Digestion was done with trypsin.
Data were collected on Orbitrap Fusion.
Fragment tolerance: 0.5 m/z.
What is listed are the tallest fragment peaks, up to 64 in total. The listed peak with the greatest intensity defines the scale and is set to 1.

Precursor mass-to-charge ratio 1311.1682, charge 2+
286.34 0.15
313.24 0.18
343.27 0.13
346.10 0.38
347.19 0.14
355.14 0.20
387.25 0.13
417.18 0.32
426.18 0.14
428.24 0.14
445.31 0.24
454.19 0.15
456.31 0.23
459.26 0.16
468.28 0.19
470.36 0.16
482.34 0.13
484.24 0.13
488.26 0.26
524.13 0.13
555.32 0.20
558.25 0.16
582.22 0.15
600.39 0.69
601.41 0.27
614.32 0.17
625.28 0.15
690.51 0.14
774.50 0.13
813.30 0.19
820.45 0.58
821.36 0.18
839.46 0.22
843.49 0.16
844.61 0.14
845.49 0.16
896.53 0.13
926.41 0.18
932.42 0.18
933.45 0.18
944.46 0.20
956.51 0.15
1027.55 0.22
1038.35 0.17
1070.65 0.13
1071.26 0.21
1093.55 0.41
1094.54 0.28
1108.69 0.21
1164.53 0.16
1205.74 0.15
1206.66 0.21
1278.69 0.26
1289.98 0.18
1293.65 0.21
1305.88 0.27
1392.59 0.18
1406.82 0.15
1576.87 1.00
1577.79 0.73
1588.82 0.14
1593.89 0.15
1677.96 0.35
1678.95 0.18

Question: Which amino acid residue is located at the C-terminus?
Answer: K = lysine.

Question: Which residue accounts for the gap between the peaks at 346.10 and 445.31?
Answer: Peak-to-peak difference 99.21; matches valine (V), residue mass 99.07.

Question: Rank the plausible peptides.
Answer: VMDVIGTDLTPSSVLC[Carbamidomethyl]IGYPEQVK (confidence 99%)

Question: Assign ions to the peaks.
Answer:
- 600.39: y5
- 820.45: y7
- 1093.55: y9
- 1206.66: y10
- 1305.88: y11
- 1576.87: y14
- 1677.96: y15
- 839.46: y15^2
- 346.10: b3
- 445.31: b4
- 558.25: b5
- 944.46: b9
- 926.41: b9-H2O
- 1027.55: b10-H2O
- 417.18: a4
- 601.41: y5 M+1
- 821.36: y7 M+1
- 1094.54: y9 M+1
- 1577.79: y14 M+1
- 1678.95: y15 M+1

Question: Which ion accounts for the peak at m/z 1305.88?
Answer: You are looking at y11 at m/z 1305.88, which corresponds to the last 11 residues (VLCIGYPEQVK), charge 1+.

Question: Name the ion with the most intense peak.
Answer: The ion at m/z 1576.87 is y14, corresponding to the last 14 residues (PSSVLCIGYPEQVK), charge 1+.

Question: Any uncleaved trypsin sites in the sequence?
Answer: None.